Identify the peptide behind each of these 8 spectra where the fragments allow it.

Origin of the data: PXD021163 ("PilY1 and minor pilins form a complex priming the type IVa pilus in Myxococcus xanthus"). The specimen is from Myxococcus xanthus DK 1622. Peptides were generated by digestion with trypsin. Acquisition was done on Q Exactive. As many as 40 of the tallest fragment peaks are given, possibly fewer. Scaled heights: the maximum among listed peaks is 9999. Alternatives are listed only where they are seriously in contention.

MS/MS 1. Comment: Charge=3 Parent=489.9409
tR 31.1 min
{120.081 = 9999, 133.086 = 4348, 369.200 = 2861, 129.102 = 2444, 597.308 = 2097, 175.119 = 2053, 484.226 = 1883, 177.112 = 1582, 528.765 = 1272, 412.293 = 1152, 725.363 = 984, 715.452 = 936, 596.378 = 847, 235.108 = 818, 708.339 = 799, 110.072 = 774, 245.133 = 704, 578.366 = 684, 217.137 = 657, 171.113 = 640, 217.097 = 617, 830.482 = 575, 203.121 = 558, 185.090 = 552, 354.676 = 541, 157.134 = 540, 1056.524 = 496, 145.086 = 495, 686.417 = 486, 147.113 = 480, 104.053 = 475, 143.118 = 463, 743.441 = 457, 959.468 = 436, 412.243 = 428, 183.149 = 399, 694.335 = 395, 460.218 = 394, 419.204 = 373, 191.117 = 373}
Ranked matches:
  KVALPSFQLDGHR, probability 0.99
Chemical formula: C66H106N20O18 | From protein: Patatin-like phospholipase family protein (MXAN_4295, Q1D4F3) | Protein's organism: Myxococcus xanthus
Annotated peaks:
* 110.072 = immonium H
* 120.081 = immonium F
* 143.118 = int VA-CO
* 171.113 = int VA
* 175.119 = y1
* 185.090 = int PS
* 217.097 = int SF-H2O
* 235.108 = int SF
* 354.676 = y6-NH3^2
* 369.200 = y3
* 412.293 = b4
* 460.218 = int PSFQ
* 484.226 = y4
* 528.765 = y9^2
* 578.366 = b6-H2O
* 596.378 = b6
* 597.308 = y5
* 708.339 = y6-NH3
* 715.452 = a7
* 725.363 = y6
* 743.441 = b7
* 959.468 = y8
* 1056.524 = y9

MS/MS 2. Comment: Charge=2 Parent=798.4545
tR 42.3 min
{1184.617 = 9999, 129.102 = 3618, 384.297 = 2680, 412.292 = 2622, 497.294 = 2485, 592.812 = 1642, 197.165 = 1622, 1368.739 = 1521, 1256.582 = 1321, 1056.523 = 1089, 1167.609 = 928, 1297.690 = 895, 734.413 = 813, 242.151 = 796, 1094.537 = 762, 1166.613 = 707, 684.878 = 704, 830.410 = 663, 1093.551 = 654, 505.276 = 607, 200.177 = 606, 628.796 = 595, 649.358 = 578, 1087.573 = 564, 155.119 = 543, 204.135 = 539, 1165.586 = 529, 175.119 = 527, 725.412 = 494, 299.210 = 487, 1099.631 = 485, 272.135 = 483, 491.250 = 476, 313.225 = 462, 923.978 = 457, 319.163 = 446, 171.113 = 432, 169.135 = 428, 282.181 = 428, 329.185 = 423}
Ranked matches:
  KVALPSFQLDGHRK, probability 0.99
Chemical formula: C72H118N22O19 | From protein: Patatin-like phospholipase family protein (MXAN_4295, Q1D4F3) | Protein's organism: Myxococcus xanthus
Annotated peaks:
* 129.102 = y1-H2O
* 171.113 = int VA
* 200.177 = a2
* 242.151 = int QL
* 282.181 = b3-NH3
* 299.210 = b3
* 384.297 = a4
* 412.292 = b4
* 497.294 = y4
* 592.812 = y10^2
* 649.358 = y11^2
* 684.878 = y12^2
* 725.412 = y6
* 734.413 = y13^2
* 1087.573 = y9
* 1099.631 = b10
* 1166.613 = y10-H2O
* 1167.609 = y10-NH3
* 1184.617 = y10
* 1297.690 = y11
* 1368.739 = y12

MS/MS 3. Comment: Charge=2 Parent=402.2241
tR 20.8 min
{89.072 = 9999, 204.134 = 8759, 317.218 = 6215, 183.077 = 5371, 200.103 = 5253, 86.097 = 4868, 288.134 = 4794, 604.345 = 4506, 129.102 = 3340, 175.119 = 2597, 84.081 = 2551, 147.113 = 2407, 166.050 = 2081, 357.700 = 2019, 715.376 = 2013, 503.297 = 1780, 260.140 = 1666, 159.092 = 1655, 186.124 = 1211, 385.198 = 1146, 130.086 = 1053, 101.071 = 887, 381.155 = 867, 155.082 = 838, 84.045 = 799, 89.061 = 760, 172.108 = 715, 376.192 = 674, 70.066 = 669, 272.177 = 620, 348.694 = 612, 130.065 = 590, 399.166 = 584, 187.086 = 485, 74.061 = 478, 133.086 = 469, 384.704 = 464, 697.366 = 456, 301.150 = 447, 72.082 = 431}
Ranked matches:
  AQTWLGK, probability 0.50
  AQTWIGK, probability 0.50
Annotated peaks (best match):
* 74.061 = immonium T
* 84.045 = immonium Q-NH3
* 84.081 = immonium K-NH3
* 86.097 = immonium L/I
* 101.071 = immonium Q
* 129.102 = y1-H2O
* 130.086 = y1-NH3
* 147.113 = y1
* 159.092 = immonium W
* 172.108 = a2
* 183.077 = b2-NH3
* 186.124 = y2-H2O
* 200.103 = b2
* 204.134 = y2
* 260.140 = int TW-CO
* 288.134 = int TW
* 301.150 = b3
* 317.218 = y3
* 357.700 = y6-H2O^2
* 503.297 = y4
* 604.345 = y5
* 715.376 = y6-NH3

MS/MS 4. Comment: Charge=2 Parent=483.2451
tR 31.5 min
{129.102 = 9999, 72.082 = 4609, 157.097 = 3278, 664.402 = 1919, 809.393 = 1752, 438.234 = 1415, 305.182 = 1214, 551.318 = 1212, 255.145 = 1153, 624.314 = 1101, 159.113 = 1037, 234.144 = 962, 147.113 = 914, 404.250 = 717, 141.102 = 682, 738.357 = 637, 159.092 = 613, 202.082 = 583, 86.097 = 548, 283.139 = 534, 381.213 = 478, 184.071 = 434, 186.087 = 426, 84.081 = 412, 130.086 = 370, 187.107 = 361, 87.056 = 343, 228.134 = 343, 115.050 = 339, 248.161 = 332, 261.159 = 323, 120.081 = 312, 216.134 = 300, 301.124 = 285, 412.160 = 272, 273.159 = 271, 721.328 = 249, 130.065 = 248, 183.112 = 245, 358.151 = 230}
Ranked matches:
  GVANWGFSK, probability 0.99
Chemical formula: C45H64N12O12 | From protein: Patatin-like phospholipase family protein (MXAN_4295, Q1D4F3) | Protein's organism: Myxococcus xanthus
Annotated peaks:
* 72.082 = immonium V
* 84.081 = immonium K-NH3
* 87.056 = immonium N
* 120.081 = immonium F
* 129.102 = a2
* 130.086 = y1-NH3
* 147.113 = y1
* 157.097 = b2
* 159.092 = immonium W
* 186.087 = int AN
* 216.134 = y2-H2O
* 228.134 = b3
* 234.144 = y2
* 358.151 = int NWG
* 381.213 = y3
* 438.234 = y4
* 624.314 = y5
* 721.328 = y6-NH3
* 738.357 = y6
* 809.393 = y7
Probable co-eluting peptide: GGSVLFVGTK, 2+, precursor 482.78. Ions: b2 115.050, b3 202.082, y2 248.161, y3 305.182, y4 404.250, y5 551.318, y6 664.402

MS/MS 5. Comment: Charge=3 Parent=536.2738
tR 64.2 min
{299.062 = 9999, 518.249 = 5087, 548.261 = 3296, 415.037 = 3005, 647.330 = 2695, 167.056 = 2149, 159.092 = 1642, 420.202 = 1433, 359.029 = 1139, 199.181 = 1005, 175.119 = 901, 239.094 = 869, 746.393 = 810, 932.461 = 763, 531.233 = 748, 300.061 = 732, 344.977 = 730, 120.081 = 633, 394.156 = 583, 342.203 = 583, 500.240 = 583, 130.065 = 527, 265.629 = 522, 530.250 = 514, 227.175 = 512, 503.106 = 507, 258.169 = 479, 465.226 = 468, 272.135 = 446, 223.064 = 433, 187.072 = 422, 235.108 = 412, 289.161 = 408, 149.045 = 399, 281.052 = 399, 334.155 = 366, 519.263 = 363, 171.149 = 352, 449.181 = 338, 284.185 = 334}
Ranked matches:
  ILDFWGEVVQMNR, probability 0.99
Chemical formula: C73H111N19O20S | From protein: Patatin-like phospholipase family protein (MXAN_4295, Q1D4F3) | Protein's organism: Myxococcus xanthus
Annotated peaks:
* 120.081 = immonium F
* 159.092 = immonium W
* 175.119 = y1
* 199.181 = a2
* 227.175 = b2
* 272.135 = y2-NH3
* 289.161 = y2
* 342.203 = b3
* 420.202 = y3
* 449.181 = int DFW
* 530.250 = y4-H2O
* 531.233 = y4-NH3
* 548.261 = y4
* 647.330 = y5
* 746.393 = y6
* 932.461 = y8

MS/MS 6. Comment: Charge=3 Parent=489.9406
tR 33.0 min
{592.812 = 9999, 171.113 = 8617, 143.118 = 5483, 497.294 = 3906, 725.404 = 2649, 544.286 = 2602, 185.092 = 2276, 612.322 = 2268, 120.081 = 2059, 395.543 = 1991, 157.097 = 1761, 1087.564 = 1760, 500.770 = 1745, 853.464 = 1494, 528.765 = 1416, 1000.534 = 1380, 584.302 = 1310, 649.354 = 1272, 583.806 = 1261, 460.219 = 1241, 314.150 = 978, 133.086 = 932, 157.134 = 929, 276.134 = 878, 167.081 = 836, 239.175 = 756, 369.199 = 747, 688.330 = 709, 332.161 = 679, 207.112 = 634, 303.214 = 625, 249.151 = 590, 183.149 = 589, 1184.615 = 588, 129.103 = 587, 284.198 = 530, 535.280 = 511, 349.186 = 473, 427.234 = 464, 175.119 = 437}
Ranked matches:
  VALPSFQLDGHRK, probability 0.99
Chemical formula: C66H106N20O18 | From protein: Patatin-like phospholipase family protein (MXAN_4295, Q1D4F3) | Protein's organism: Myxococcus xanthus
Annotated peaks:
* 120.081 = immonium F
* 129.103 = y1-H2O
* 143.118 = a2
* 157.097 = int PS-CO
* 167.081 = int PS-H2O
* 171.113 = b2
* 185.092 = int PS
* 249.151 = y4^2
* 276.134 = int FQ
* 284.198 = b3
* 303.214 = y2
* 314.150 = int PSF-H2O
* 332.161 = int PSF
* 395.543 = y10^3
* 427.234 = y7^2
* 460.219 = int PSFQ
* 497.294 = y4
* 500.770 = y8^2
* 535.280 = y9-H2O^2
* 544.286 = y9^2
* 583.806 = y10-H2O^2
* 584.302 = y10-NH3^2
* 592.812 = y10^2
* 612.322 = y5
* 649.354 = y11^2
* 688.330 = int PSFQLD
* 725.404 = y6
* 853.464 = y7
* 1000.534 = y8
* 1087.564 = y9
* 1184.615 = y10

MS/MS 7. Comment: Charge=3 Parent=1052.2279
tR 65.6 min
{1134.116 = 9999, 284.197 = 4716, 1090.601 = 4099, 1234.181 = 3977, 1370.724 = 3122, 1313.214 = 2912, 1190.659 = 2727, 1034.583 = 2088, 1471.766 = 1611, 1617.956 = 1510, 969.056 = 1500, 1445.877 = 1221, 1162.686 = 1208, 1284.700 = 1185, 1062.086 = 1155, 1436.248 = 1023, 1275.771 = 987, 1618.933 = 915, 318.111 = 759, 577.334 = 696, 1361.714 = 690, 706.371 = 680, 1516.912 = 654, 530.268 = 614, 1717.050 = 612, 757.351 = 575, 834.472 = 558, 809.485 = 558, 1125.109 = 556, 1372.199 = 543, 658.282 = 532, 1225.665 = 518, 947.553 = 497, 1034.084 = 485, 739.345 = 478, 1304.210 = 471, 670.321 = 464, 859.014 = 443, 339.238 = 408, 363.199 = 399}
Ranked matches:
  VLAMDGTSISGGEGYVTAGLLKSLKETLTSR, probability 0.99
Chemical formula: C136H232N36O47S | From protein: Patatin-like phospholipase family protein (MXAN_4295, Q1D4F3) | Protein's organism: Myxococcus xanthus
Annotated peaks:
* 284.197 = b3
* 318.111 = int AMD
* 363.199 = y3
* 530.268 = b5
* 577.334 = y5
* 670.321 = b7-H2O
* 706.371 = y6
* 757.351 = b8-H2O
* 809.485 = y15^2
* 834.472 = y7
* 859.014 = y16^2
* 947.553 = y8
* 969.056 = y18^2
* 1034.583 = y9
* 1062.086 = y20^2
* 1090.601 = y21^2
* 1125.109 = y22-H2O^2
* 1134.116 = y22^2
* 1162.686 = y10
* 1190.659 = y23^2
* 1225.665 = y24-NH3^2
* 1234.181 = y24^2
* 1275.771 = y11
* 1284.700 = y25^2
* 1304.210 = y26-H2O^2
* 1313.214 = y26^2
* 1361.714 = y27-H2O^2
* 1370.724 = y27^2
* 1436.248 = y28^2
* 1445.877 = y13
* 1471.766 = y29^2
* 1516.912 = y14
* 1617.956 = y15
* 1717.050 = y16

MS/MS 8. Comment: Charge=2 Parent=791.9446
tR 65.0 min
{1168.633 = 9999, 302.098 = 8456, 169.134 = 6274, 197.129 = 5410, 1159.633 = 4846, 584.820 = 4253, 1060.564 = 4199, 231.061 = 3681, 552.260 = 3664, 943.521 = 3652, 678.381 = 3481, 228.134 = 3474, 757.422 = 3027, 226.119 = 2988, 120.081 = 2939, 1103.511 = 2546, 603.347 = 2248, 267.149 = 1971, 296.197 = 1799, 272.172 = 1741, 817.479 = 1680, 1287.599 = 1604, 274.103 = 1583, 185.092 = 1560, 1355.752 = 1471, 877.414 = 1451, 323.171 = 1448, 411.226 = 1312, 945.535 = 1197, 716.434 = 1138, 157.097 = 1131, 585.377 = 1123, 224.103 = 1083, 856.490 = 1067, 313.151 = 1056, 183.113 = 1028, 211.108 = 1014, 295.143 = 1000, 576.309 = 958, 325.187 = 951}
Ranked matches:
  LNPVVDQTLSAANLK, probability 0.99
Chemical formula: C69H119N19O23 | From protein: Patatin-like phospholipase family protein (MXAN_4295, Q1D4F3) | Protein's organism: Myxococcus xanthus
Annotated peaks:
* 211.108 = b2-NH3
* 228.134 = b2
* 296.197 = int PVV
* 325.187 = b3
* 411.226 = int PVVD
* 603.347 = y6
* 678.381 = y13^2
* 716.434 = y7
* 817.479 = y8
* 945.535 = y9
* 1060.564 = y10
* 1159.633 = y11
* 1355.752 = y13
Probable co-eluting peptide: DDALPQSVGDVTLPR, 2+, precursor 791.91. Ions: b2 231.061, y2 272.172, b3 302.098, y7 757.422, y8 856.490, y9 943.521, y11 1168.633